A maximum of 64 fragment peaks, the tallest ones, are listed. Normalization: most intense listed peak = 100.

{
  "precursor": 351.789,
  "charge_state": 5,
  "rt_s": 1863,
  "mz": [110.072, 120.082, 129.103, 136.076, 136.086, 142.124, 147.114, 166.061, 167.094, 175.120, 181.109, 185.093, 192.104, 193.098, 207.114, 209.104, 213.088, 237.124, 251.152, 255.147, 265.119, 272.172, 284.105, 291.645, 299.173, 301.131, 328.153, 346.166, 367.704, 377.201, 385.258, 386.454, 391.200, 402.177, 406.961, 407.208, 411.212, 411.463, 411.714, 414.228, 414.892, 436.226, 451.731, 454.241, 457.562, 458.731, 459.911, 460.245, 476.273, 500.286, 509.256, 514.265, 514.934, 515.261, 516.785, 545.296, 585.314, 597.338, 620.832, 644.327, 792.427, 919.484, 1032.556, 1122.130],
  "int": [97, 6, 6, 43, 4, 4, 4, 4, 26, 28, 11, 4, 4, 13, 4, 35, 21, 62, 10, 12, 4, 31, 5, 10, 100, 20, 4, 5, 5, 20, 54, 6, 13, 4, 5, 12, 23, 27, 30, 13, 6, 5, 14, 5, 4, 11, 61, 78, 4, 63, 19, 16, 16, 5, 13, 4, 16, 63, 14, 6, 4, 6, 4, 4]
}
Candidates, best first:
#1 ITYHAHLQGHPDLPR	99%
Elemental formula: C79H119N25O21 | Theoretical neutral mass: 1753.9012 Da | Share of listed intensity explained: 75% | Backbone bonds with an ion: 12 of 14 | Source protein: Alpha-sarcoglycan (SGCA, Q16586) | Residues: 60-74 | Precursor neutral mass: 1753.909 Da
Peaks accounted for: immonium H 110.072 | immonium Y 136.076 | y1 175.120 | int HA-CO 181.109 | int PD-CO 185.093 | int HA 209.104 | int PD 213.088 | int TY-CO 237.124 | int HL 251.152 | y2-NH3 255.147 | int TY 265.119 | y2 272.172 | y5++ 299.173 | int YH 301.131 | int HAH 346.166 | y6++ 367.704 | y3 385.258 | int TYH 402.177 | y11+++ 414.228 | y8-NH3++ 451.731 | b12+++ 457.562 | y12+++ 459.911 | y8++ 460.245 | y4 500.286 | y13+++ 514.265 | b4 515.261 | y9++ 516.785 | y10++ 585.314 | y5 597.338 | y11++ 620.832 | y8 919.484 | y9 1032.556

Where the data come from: Sample from Homo sapiens. Fragmentation = HCD.